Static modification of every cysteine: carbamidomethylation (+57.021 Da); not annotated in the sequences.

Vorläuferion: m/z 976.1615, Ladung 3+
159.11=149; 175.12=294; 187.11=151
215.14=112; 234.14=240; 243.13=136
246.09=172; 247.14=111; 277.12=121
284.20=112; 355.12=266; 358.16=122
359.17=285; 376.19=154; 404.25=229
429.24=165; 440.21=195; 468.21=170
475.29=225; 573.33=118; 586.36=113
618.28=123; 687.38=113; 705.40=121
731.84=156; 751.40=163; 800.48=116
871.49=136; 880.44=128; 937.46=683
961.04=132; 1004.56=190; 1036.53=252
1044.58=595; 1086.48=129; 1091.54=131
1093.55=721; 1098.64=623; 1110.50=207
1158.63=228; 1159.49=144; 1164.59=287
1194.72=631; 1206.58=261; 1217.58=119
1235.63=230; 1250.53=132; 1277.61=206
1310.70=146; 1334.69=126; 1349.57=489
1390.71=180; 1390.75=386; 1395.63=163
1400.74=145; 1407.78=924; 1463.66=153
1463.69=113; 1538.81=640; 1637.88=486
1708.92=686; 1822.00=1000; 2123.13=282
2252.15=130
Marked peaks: 175.12 (y_1), 1098.64 (y_10), 1310.70 (y_12), 1407.78 (y_13), 1538.81 (y_14), 1637.88 (y_15), 1708.92 (y_16), 1822.00 (y_17), 961.04 (y_18(2+)), 1004.56 (y_19(2+)), 2123.13 (y_20), 2252.15 (y_21), 187.11 (b_2), 429.24 (b_4), 1390.75 (y_13-NH3), 159.11 (a_2), 284.20 (VLA internal), 358.16 (LED internal)
Top candidate: SVLEDMEDSVLAVMPPDIAAEAQALRR
Estimated confidence: 99%
Chemical formula: C124H208N34O43S2 | Theoretical neutral mass: 2925.4576 Da | Explained intensity: 40% | Cleavages seen: 14 of 26 | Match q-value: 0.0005 | Measured neutral mass: 2925.463 Da | Stretches of unproven order: S1-V2, L3-E4, D5-M6, P16-D17, I18-R26

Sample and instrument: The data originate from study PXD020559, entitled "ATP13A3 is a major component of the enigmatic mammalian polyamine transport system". Organism: Cricetulus griseus. Recorded for this sample: strain: CHO cells; material: cells; extract: membrane fraction. The protease used was trypsin. Analysis was carried out on Q Exactive HF. Peaks come from MaxQuant's processed lists, in which most multiply charged fragments are given as 1+.